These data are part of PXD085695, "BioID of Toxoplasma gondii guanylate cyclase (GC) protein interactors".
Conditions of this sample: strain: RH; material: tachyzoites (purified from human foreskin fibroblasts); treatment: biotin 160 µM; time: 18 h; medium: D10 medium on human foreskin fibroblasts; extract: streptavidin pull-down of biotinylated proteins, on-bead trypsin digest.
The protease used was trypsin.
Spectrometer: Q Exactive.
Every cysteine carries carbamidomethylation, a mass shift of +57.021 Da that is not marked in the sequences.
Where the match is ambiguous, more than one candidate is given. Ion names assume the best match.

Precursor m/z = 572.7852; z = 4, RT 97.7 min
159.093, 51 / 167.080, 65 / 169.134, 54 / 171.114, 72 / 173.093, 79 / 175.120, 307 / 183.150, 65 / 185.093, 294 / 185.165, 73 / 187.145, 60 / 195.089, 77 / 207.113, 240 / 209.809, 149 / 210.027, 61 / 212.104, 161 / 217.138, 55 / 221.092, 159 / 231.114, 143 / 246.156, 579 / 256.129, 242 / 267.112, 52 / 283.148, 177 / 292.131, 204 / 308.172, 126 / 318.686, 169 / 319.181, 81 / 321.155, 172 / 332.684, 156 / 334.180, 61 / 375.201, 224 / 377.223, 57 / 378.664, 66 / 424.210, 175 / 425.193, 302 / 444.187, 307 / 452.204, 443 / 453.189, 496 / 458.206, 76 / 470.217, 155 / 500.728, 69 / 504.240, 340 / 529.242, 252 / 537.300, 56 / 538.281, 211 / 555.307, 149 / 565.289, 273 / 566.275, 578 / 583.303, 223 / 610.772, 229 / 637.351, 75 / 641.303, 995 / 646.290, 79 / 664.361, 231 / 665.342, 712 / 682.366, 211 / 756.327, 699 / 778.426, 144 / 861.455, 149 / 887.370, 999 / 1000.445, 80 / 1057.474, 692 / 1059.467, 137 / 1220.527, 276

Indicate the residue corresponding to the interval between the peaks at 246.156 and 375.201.
The separation is 129.045, consistent with glutamate (E) at residue mass 129.043.

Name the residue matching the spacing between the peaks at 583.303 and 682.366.
Delta = 99.063; match: valine (V) (residue mass 99.068).

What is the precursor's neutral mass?
Computed: 2287.112 Da. Method: (m/z − 1.00728) × 4.

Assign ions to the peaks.
175.120	y1
246.156	y2
375.201	y3
504.240	y4
641.303	y5
321.155	y5(2+)
756.327	y6
378.664	y6(2+)
887.370	y7
444.187	y7(2+)
1000.445	y8
500.728	y8(2+)
1057.474	y9
529.242	y9(2+)
1220.527	y10
610.772	y10(2+)
646.290	y11(2+)
470.217	b4
583.303	b5
682.366	b6
452.204	b4-H2O
453.189	b4-NH3
565.289	b5-H2O
566.275	b5-NH3
283.148	b5-H2O(2+)
664.361	b6-H2O
665.342	b6-NH3
332.684	b6-H2O(2+)
778.426	b7-NH3
555.307	a5
171.114	int. GI
173.093	int. TA
195.089	int. GH
221.092	int. YG
292.131	int. AYG
308.172	int. GHL

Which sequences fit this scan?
{"QFGHLVLTTAYGIMDHEEAR": 0.99}

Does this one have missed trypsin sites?
None present.

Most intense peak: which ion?
The ion at m/z 887.370 is y7, corresponding to the last 7 residues (MDHEEAR), charge 1+.